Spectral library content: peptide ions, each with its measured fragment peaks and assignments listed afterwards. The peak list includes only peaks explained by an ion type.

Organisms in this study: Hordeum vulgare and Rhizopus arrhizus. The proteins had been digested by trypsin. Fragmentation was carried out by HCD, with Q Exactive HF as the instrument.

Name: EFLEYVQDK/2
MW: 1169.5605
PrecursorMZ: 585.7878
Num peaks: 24
84.045 7 imm E-H2O
84.081 6 imm K-NH3
86.097 100 imm L/I
102.055 9 a1+
120.081 20 imm F
129.102 7 y1-H2O+
130.086 5 y1-NH3+
136.075 9 imm Y
147.113 6 y1+
215.138 10 int. LE-CO
243.133 13 int. LE
249.123 30 a2+
262.139 10 y2+
277.117 10 b2+
293.115 4 int. EY
372.189 15 b3-H2O+
373.171 6 y3-NH3+
390.198 13 b3+
391.196 5 int. YVQ
489.263 11 y4+
652.329 18 y5+
763.359 6 b6-H2O+
781.376 17 b6+
894.445 9 y7+
Estimated probability: 99%

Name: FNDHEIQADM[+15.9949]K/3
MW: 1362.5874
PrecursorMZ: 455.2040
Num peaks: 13
101.071 6 imm Q
102.055 7 imm E
110.072 12 imm H
120.081 100 imm F
129.102 17 y1-H2O+
130.086 5 y1-NH3+
147.114 5 y1+
230.150 16 y2-CH4SO+
294.148 12 y2+
416.212 5 y4-CH4SO+
480.216 5 y4+
514.199 5 b4+
643.247 6 b5+
Estimated probability: 99%

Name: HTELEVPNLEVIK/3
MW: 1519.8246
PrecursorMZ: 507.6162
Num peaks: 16
110.072 67 imm H
129.103 18 y1-H2O+
130.087 27 y1-NH3+
147.113 51 y1+
212.103 49 int. PN
239.114 47 b2+
368.154 26 b3+
454.229 35 int. PNLE
481.239 44 b4+
553.296 24 int. PNLEV
592.273 22 b5-H2O+
601.387 25 y5+
610.287 100 b5+
709.339 23 b6+
715.429 36 y6+
812.490 78 y7+
Estimated probability: 99%